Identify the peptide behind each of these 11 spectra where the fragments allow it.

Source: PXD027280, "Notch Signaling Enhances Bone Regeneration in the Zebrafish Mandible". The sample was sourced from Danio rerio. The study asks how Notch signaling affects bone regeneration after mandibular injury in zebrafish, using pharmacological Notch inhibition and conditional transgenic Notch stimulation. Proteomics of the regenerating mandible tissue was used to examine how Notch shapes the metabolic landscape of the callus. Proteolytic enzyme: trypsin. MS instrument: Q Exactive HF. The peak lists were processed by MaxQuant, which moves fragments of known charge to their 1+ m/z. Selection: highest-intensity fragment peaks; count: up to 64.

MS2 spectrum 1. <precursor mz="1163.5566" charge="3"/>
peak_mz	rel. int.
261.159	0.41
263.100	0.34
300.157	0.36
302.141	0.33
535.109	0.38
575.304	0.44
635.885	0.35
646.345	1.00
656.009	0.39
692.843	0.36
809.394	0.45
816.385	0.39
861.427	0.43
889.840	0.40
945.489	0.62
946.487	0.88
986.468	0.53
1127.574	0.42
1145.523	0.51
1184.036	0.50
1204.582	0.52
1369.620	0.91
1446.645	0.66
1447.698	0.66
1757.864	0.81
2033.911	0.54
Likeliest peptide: MAEDEDELLRLYGGIDMSNHQEVFTALFNK selected as M+3
Probability correct: 0.40
Annotation:
mz,ion
261.159,y2
1145.523,b20++

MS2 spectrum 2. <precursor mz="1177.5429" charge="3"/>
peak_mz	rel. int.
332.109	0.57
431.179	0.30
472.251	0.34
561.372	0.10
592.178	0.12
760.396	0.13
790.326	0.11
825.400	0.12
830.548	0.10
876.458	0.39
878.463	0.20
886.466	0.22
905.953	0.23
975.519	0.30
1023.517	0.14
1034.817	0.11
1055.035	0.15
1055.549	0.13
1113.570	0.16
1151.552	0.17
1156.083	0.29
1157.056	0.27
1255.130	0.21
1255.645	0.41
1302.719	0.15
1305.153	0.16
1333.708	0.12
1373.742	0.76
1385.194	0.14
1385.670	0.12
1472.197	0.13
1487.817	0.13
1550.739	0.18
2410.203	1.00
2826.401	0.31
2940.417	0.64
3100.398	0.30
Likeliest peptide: SDEVC[+57.0215]N[+0.9840]GC[+57.0215]VVVSDLSVSVQC[+57.0215]ALQHALTEPAER
Probability correct: 0.50
Other candidates: SDEVC[+57.0215]NGC[+57.0215]VVVSDLSVSVQC[+57.0215]ALQ[+0.9840]HALTEPAER, probability 0.15; SDEVC[+57.0215]NGC[+57.0215]VVVSDLSVSVQ[+0.9840]C[+57.0215]ALQHALTEPAER, probability 0.10
Annotation under the best match:
mz,ion
472.251,y4
886.466,y8
1023.517,y9
1055.035,y19++
1156.083,y21++
2410.203,y22
1255.130,y23++
2940.417,y27
3100.398,y28
1550.739,y28++
332.109,b3
431.179,b4

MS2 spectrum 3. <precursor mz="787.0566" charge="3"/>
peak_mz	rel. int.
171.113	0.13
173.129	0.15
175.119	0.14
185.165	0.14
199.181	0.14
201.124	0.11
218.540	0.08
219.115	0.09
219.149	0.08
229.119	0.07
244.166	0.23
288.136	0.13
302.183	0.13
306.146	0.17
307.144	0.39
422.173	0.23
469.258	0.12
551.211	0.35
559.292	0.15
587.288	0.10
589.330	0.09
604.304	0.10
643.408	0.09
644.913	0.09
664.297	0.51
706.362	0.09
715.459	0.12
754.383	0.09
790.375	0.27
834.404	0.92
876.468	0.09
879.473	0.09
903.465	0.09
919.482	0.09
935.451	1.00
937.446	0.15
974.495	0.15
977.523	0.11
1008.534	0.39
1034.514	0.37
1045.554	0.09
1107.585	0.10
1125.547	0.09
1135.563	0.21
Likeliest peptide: ASFANILETEFTVTGLIEDC[+57.0215]K selected as M+1
Probability correct: 0.99
Annotation:
mz,ion
307.144,y2
422.173,y3
551.211,y4
664.297,y5
834.404,y7
935.451,y8
1034.514,y9
1135.563,y10
306.146,b3
604.304,b6
559.292,y10-H2O++
288.136,b3-H2O
587.288,b6-NH3
171.113,int(GL)
173.129,int(TV-CO)
201.124,int(TV)
219.115,int(FA)

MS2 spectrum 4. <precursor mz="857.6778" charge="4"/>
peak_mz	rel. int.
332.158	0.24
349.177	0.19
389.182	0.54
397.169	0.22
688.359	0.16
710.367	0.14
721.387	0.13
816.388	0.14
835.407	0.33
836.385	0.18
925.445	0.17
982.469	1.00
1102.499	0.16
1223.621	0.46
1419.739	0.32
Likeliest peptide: FASVSITLSPPSDIFDDQSPVGAIFDTETLEK selected as M+1
Probability correct: 0.60
Annotation:
mz,ion
835.407,y7
982.469,y8
1223.621,y11
1419.739,y13
710.367,y13++
688.359,b7-H2O

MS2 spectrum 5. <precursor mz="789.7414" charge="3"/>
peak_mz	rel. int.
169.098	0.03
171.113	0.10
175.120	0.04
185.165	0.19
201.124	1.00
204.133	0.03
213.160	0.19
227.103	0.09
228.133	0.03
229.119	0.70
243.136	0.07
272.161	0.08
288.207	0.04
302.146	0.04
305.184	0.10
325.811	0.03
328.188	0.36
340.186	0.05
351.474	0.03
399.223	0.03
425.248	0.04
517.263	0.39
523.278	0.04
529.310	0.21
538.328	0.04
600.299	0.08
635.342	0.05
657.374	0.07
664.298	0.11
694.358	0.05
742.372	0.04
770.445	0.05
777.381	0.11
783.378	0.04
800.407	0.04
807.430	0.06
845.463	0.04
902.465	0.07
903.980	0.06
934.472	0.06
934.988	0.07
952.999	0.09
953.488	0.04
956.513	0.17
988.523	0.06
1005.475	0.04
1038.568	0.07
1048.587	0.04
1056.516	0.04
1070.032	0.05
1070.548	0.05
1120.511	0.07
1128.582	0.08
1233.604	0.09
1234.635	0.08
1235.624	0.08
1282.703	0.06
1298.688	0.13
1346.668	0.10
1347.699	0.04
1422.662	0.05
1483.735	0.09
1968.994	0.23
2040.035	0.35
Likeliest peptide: DIVATN[+0.9840]GVIHLIDEVLM[+15.9949]PDSAK
Probability correct: 0.95
Annotation:
mz,ion
305.184,y3
517.263,y5
664.298,y6
777.381,y7
1005.475,y9
1120.511,y10
1233.604,y11
1346.668,y12
1483.735,y13
742.372,y13++
934.472,y17++
1968.994,y18
2040.035,y19
229.119,b2
328.188,b3
399.223,b4
600.299,y6-CH4SO
1056.516,y10-CH4SO
201.124,a2
171.113,int(VA)
185.165,int(IV-CO)
213.160,int(IV)
272.161,int(VAT)

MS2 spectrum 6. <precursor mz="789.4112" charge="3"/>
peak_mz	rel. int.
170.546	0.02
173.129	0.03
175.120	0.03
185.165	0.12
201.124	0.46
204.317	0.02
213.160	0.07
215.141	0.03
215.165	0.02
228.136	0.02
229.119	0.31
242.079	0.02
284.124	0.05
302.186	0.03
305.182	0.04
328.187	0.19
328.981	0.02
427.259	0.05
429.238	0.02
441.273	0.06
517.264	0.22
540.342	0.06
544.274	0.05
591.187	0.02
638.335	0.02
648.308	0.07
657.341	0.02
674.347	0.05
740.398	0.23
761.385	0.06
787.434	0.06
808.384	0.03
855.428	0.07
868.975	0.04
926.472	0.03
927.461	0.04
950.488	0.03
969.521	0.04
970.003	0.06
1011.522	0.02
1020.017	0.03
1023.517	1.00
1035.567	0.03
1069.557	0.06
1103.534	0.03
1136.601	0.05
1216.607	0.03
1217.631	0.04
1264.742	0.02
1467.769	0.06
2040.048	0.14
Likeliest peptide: DIVTSNGVIHLIDQ[+0.9840]VLMPDSAK
Probability correct: 0.55
Other candidates: DIVTSN[+0.9840]GVIHLIDQVLMPDSAK, probability 0.15
Annotation under the best match:
mz,ion
305.182,y3
517.264,y5
648.308,y6
761.385,y7
1217.631,y11
1467.769,y13
868.975,y16++
969.521,y18++
1020.017,y19++
1069.557,y20++
229.119,b2
328.187,b3
429.238,b4
657.341,y12-NH3++
1011.522,y19-NH3++
201.124,a2

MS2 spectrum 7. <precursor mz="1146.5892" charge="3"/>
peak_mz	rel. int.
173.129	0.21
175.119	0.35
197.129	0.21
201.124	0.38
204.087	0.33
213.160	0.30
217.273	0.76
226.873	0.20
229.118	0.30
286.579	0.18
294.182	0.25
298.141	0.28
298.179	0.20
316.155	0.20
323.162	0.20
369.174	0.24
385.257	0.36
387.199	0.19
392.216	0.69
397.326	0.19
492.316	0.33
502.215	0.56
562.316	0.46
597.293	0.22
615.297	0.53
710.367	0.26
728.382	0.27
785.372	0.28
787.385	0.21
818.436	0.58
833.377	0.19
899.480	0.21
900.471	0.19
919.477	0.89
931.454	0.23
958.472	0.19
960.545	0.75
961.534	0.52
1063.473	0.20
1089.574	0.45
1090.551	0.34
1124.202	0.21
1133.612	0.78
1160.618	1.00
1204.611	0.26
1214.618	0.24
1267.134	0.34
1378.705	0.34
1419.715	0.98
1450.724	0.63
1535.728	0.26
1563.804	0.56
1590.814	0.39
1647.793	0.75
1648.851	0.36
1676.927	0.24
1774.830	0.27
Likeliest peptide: DSITTWQVLAVSM[+15.9949]SPTLGIC[+57.0215]VAEPEEIVVFK selected as M+2
Probability correct: 0.80
Other candidates: DSITTWQVLAVSMSP[+15.9949]TLGIC[+57.0215]VAEPEEIVVFK selected as M+2, probability 0.10
Annotation under the best match:
mz,ion
294.182,y2
197.129,y3++
492.316,y4
960.545,y8
1089.574,y9
1160.618,y10
1419.715,y12
710.367,y12++
316.155,b3
931.454,b8
1214.618,b11
1535.728,b14
1450.724,y26-H2O++
298.141,b3-H2O

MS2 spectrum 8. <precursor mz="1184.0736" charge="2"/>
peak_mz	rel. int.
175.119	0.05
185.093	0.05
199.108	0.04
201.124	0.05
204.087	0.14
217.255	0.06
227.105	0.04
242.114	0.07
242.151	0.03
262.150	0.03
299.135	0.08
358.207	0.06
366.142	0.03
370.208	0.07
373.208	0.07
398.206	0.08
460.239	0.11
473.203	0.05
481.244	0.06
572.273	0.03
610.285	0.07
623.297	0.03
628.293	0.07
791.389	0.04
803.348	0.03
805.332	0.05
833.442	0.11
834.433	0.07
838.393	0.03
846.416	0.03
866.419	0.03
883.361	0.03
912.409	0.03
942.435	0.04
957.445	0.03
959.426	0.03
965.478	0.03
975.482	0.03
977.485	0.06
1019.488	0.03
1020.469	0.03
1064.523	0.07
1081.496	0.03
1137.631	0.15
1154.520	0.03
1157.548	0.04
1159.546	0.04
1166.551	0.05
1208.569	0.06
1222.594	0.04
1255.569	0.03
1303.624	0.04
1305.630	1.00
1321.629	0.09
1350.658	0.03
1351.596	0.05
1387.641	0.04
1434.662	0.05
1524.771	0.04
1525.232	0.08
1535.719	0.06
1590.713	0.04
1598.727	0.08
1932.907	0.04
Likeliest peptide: no reliable match

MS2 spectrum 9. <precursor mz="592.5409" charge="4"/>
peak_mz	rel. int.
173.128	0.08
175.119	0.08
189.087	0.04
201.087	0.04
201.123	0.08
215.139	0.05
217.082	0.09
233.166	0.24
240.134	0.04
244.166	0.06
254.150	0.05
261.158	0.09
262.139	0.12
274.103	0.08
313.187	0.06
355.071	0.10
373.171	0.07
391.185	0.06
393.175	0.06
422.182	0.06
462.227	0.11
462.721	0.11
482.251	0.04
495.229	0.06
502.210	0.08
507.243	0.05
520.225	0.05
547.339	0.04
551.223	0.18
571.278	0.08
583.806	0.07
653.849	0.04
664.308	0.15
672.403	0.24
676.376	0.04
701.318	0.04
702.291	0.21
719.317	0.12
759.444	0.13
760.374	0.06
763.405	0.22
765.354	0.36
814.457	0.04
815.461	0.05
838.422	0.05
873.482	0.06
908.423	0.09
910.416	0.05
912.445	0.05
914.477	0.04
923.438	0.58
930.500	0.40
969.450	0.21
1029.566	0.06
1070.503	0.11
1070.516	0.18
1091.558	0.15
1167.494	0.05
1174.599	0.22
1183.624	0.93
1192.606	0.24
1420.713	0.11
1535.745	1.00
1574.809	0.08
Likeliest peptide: K[+57.0215]ALQEAHQQTLDDLQAEEDK
Probability correct: 0.30
Annotation:
mz,ion
262.139,y2
391.185,y3
520.225,y4
719.317,y6
482.251,b8++
1091.558,b9
1192.606,b10
1420.713,b12
1535.745,b13
373.171,y3-H2O
502.210,y4-H2O
702.291,y6-NH3
240.134,b2-NH3
1174.599,b10-H2O
313.187,int(ALQ)
495.229,int(HQQT)

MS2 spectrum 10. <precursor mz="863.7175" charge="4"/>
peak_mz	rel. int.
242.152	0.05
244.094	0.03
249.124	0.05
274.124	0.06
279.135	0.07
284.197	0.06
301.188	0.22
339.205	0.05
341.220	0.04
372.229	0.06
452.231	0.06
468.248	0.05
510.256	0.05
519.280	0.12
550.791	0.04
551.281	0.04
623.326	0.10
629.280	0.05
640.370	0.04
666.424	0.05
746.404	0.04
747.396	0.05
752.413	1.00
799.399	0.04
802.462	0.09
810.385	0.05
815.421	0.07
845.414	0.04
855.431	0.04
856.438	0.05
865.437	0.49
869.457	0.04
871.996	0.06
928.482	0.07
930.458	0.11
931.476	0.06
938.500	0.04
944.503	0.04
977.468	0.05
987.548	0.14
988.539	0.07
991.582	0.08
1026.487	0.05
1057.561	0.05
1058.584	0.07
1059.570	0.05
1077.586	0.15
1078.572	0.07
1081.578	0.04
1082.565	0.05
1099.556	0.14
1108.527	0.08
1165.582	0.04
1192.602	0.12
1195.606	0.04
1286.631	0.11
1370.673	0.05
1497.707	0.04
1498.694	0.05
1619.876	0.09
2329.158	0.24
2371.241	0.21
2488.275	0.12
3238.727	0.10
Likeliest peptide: VLAENLAGQGKPSVETDPVLIKDPIDPPWAPGK
Probability correct: 0.90
Annotation:
mz,ion
301.188,y3
372.229,y4
752.413,y7
1077.586,y10
1192.602,y11
871.996,y16++
2371.241,y22
284.197,b3
640.370,b6
747.396,b15++
855.431,b17++
1059.570,y10-H2O
510.256,b5-NH3
944.503,b19-H2O++
1057.561,b21-H2O++
242.152,int(LAG)
452.231,int(PPWA)
629.280,int(PSVETD)
666.424,int(PVLIKD)

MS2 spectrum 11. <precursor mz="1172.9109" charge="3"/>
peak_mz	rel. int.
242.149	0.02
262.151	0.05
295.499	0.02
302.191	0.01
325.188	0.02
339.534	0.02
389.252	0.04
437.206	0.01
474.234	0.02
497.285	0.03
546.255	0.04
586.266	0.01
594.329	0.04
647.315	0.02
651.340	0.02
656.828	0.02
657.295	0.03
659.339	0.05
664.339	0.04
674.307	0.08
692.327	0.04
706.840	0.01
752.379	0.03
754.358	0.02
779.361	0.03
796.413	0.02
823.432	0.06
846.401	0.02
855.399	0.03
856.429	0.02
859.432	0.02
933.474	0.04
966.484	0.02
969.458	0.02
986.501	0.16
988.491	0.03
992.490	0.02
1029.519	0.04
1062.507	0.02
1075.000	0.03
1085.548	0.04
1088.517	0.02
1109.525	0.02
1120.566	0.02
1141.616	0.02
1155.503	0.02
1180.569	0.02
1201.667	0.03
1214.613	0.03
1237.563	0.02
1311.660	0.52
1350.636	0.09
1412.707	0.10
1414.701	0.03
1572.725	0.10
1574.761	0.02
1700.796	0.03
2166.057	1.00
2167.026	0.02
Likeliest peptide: ASYGLAEPTAFELPPLSAQC[+57.0215]TPEVYATFDLTR selected as M+1
Probability correct: 0.90
Annotation:
mz,ion
389.252,y3
651.340,y5
752.379,y6
823.432,y7
986.501,y8
1085.548,y9
1214.613,y10
1311.660,y11
1412.707,y12
1572.725,y13
1700.796,y14
2166.057,y19
692.327,b7
1237.563,b12
1350.636,b13
969.458,y8-NH3
647.315,y11-H2O++
1075.000,y19-NH3++
474.234,b5-H2O
674.307,b7-H2O
242.149,int(GLA)
546.255,int(PTAFE)
594.329,int(PPLSAQ)
659.339,int(PTAFEL)